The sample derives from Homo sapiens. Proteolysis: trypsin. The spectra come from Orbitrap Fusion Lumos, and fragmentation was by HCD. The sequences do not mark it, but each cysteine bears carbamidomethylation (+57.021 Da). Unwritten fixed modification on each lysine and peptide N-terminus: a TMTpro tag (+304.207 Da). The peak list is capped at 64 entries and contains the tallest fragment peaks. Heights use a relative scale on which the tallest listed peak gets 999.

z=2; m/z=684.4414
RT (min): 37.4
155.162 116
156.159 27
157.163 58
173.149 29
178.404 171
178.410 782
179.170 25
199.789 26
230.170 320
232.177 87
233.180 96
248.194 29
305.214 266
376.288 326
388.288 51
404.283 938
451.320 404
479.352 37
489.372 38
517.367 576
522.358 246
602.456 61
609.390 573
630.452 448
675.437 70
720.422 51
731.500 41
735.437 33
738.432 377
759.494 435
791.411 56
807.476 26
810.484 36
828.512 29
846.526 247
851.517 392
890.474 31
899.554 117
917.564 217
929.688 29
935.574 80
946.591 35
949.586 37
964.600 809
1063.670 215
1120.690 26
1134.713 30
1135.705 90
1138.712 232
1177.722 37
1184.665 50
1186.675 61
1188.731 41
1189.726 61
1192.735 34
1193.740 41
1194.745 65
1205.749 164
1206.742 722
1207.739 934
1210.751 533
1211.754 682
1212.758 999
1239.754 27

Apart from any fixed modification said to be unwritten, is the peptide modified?
No.

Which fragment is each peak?
305.214,whole tag
376.288,a1
404.283,b1
451.320,y1
489.372,a2
517.367,b2
522.358,y2
602.456,a3
609.390,y3
630.452,b3
675.437,precursor-H2O²⁺
720.422,y4-H2O
731.500,a4
738.432,y4
759.494,b4
828.512,b5-H2O
846.526,b5
851.517,y5
899.554,b6-H2O
917.564,b6
946.591,y6-H2O
964.600,y6

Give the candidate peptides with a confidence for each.
VLLESAK, probability 0.99

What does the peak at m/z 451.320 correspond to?
m/z 451.320 is due to y1, that is, the last residue (K), charge 1+.

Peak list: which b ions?
b1, b2, b3, b4, b5 and b6.

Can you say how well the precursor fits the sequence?
Theory gives m/z 684.4413; the error is then +0.1 ppm.

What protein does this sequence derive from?
Heparan-sulfate 6-O-sulfotransferase 2 (HS6ST2, Q96MM7), residues 416 to 422.